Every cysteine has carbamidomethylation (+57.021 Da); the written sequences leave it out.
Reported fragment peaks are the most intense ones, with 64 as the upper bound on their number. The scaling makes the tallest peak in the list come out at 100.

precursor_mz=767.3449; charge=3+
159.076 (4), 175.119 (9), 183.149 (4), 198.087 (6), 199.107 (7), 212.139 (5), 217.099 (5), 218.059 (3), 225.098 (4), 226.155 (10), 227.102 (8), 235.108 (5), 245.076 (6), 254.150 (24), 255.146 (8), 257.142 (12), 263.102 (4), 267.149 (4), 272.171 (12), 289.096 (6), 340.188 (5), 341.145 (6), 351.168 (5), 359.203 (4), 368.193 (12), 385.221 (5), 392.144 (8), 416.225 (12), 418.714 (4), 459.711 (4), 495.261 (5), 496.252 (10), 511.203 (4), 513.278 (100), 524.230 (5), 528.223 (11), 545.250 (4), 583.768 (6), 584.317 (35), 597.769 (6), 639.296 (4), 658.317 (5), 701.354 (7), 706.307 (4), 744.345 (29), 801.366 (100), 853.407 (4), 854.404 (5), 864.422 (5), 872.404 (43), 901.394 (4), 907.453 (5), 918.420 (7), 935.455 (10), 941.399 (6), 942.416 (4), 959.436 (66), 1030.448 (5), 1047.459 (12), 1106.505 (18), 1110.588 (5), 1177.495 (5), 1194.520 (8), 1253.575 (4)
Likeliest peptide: [Delta:H(2)C(2)]-INNCKFDEFFSAGCAPGSPR
Estimated probability: 0.85
Close rivals: another sequence or form, probability 0.15
Calculated monoisotopic mass: 2299.0150 Da; Precursor mass error: -0.9 ppm; Matched intensity: 82%; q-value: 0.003; Measured neutral mass: 2299.013 Da; Residues whose order the peaks leave open: I1-N2, K5-D7
Fragment assignments: internal SA 159.076, y1 175.119, internal FS-H2O 217.099, internal GC 218.059, a2 226.155, internal FS 235.108, internal DE 245.076, b2 254.150, y2-NH3 255.146, y5 2+ 257.142, internal FD 263.102, y2 272.171, internal AGC 289.096, b3-NH3 351.168, y3 359.203, b3 368.193, internal FDE 392.144, y4 416.225, b7 2+ 459.711, y5-NH3 496.252, y5 513.278, b8 2+ 524.230, b4 528.223, y6 584.317, b9 2+ 597.769, b5-NH3 639.296, b11-NH3 2+ 706.307, y7 744.345, y8 801.366, y9 872.404, b7-NH3 901.394, b7 918.420, y10-NH3 942.416, y10 959.436, b8 1047.459, y11 1106.505, b9-NH3 1177.495, b9 1194.520, y12 1253.575

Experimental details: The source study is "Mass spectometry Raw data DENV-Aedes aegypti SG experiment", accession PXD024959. Species in the dataset: Aedes aegypti and Dengue virus. The protease used was trypsin.